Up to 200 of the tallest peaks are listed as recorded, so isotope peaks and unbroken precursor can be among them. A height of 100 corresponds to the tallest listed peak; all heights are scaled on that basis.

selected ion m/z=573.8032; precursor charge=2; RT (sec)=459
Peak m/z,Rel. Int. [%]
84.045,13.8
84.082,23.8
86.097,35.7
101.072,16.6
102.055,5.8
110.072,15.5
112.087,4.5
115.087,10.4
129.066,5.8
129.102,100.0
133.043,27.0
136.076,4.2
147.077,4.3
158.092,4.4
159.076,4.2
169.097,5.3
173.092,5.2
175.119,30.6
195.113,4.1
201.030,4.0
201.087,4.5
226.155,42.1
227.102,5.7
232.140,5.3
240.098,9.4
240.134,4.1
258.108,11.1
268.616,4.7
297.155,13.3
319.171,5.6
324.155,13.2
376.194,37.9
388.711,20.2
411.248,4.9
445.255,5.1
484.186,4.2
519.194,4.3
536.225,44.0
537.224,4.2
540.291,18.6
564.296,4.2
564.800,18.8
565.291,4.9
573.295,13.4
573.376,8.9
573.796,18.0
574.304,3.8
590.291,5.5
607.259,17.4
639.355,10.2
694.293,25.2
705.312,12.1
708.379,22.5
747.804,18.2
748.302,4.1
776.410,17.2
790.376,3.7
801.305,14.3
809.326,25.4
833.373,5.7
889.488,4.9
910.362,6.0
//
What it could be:
#1 EQLHVEHVR (prob. 0.98)
Modified residues: none; Elemental formula: C49H79N17O15; Calculated monoisotopic mass: 1145.5942 Da; Precursor mass error: -2.0 ppm; Share of listed intensity explained: 30%; Taxon: Myxococcus xanthus
Interpreted peaks:
y1	175.12
y3	411.25
y4	540.29
y5	639.36
y6	776.41
y6^2+	388.71
y7	889.49
y7^2+	445.26
b2	258.11
y1-17	158.09
b2-18	240.10
b5-17	590.29
a1	102.06
precursor-18^2+	564.80
precursor-17^2+	565.29
imm. E-18	84.05
imm. L/I	86.10
imm. Q	101.07
imm. H	110.07
imm. R-17	112.09

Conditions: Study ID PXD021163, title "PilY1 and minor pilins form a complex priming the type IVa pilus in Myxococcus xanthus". organism=Myxococcus xanthus DK 1622. Sample conditions: strain: DK1622 derivative. Digestion enzyme: trypsin. The mass spectrometer was Q Exactive.